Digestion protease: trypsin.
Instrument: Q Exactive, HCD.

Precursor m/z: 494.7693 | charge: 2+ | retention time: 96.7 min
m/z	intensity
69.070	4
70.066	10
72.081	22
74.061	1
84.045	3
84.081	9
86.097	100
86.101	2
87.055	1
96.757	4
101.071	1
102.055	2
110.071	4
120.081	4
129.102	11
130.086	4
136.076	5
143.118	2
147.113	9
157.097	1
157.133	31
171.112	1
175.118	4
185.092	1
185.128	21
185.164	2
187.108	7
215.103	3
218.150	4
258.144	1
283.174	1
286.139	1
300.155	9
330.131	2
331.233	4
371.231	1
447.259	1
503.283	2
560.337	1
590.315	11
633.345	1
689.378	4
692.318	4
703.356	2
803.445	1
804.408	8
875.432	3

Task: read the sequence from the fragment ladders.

Since the precursor at m/z 494.7693 has charge 2+, its neutral mass is 987.524 Da.

Reading the y ions from the C-terminus, with water plus a proton (19.018) as the start:
y1 147.113: +128.095 = K
y2 218.150: +71.037 = A
y3 331.233: +113.083 = L/I
y5 503.283: +172.050 = a gap that may be D + G (this step gives no order)
y6 590.315: +87.032 = S
y7 689.378: +99.063 = V
y8 804.408: +115.030 = D
From the final y ion to the full peptide (MH+): 184.12 = a gap that may be A + L/I (this step gives no order)

b series (read from the N-terminus; start 1.007, a proton):
b2 185.128: +184.121 = a gap that may be A + L/I (this step gives no order)
b3 300.155: +115.027 = D

From these steps alone: {184.121}DVS{172.050}LAK. Leu and Ile weigh the same, so both are written L.

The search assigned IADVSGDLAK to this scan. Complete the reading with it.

Gap 184.121 -> IA (184.121)
Gap 172.050 -> GD (172.048)
The peptide's calculated mass is 987.524 Da.

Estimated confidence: very strong
Labelled peaks: 86.097 [imm L/I], 157.133 [a2], 72.081 [imm V], 185.128 [b2], 590.315 [y6], 129.102 [y1-H2O], 147.113 [y1], 84.081 [imm K-NH3], 300.155 [b3], 804.408 [y8], 187.108 [int. VS], 130.086 [y1-NH3], 689.378 [y7], 331.233 [y3], 218.150 [y2], 215.103 [int. DV], 503.283 [y5], 286.139 [int. ADV]